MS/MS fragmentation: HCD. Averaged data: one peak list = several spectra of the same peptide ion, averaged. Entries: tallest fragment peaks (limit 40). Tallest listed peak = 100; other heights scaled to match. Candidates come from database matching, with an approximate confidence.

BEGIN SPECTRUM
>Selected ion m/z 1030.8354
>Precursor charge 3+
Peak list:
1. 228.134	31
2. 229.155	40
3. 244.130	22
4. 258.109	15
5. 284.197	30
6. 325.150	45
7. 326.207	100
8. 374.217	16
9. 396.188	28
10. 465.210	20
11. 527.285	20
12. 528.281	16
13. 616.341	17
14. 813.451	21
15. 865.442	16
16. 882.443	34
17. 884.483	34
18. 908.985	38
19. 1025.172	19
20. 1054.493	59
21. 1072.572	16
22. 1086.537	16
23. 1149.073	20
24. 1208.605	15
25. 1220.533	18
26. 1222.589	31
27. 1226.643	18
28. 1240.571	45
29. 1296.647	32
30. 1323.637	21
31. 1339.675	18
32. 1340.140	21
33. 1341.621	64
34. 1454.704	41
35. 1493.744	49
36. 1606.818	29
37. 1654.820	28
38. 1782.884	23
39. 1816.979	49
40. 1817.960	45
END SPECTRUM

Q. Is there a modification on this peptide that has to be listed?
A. No, none to report.

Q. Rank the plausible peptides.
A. QVNASFFAENTVQSLLTWGDHELEAAGR - 99%

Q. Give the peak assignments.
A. 374.217 = y4, 616.341 = y6, 882.443 = y8, 1054.493 = y10, 1240.571 = y11, 1341.621 = y12, 1454.704 = y13, 1654.820 = y15, 1782.884 = y16, 1149.073 = y21^2+, 1222.589 = y22^2+, 228.134 = b2, 325.150 = b3-17, 396.188 = b4-17, 1025.172 = p-17^3+

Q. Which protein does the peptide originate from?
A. Protein YdeP (ydeP, P77561), residues 81 to 108.

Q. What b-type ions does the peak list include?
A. b2.

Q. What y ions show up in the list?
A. y4, y6, y8, y10, y11, y12, y13, y15, y16, y21 and y22.